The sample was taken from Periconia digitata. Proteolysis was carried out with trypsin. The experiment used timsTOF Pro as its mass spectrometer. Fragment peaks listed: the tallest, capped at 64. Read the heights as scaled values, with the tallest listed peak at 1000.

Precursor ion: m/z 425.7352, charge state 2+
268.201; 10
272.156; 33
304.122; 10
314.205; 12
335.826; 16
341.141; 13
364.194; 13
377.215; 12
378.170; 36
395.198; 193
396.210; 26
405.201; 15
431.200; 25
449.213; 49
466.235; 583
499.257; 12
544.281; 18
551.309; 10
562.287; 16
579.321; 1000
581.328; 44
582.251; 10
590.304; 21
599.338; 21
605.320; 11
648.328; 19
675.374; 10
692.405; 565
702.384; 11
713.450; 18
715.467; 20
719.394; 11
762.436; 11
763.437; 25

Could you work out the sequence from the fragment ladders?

The 2+ precursor ion, m/z 425.7352, has neutral mass 849.456 Da.

y ladder as read from the C-terminus, with water plus a proton (19.018) as the base:
y? 395.198: +376.180 = a gap, not read here
y? 466.235: +71.037 = A
y? 579.321: +113.086 = L/I
y? 692.405: +113.084 = L/I
y? 763.437: +71.032 = A
Subtract the last y ion from the whole peptide (MH+): 87.03 = S

Combined: SALLA{376.180}. These steps give only the mass of each gap. Each L may be isoleucine.

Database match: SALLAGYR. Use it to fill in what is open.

GYR weighs 376.186, for the gap of 376.180.
Whole peptide: calculated 849.471 Da, measured 849.456.

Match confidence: confident, 99%
Peaks accounted for: 272.156 (b3) | 378.170 (y3-NH3) | 395.198 (y3) | 449.213 (y4-NH3) | 466.235 (y4) | 562.287 (y5-NH3) | 579.321 (y5) | 675.374 (y6-NH3) | 692.405 (y6) | 763.437 (y7)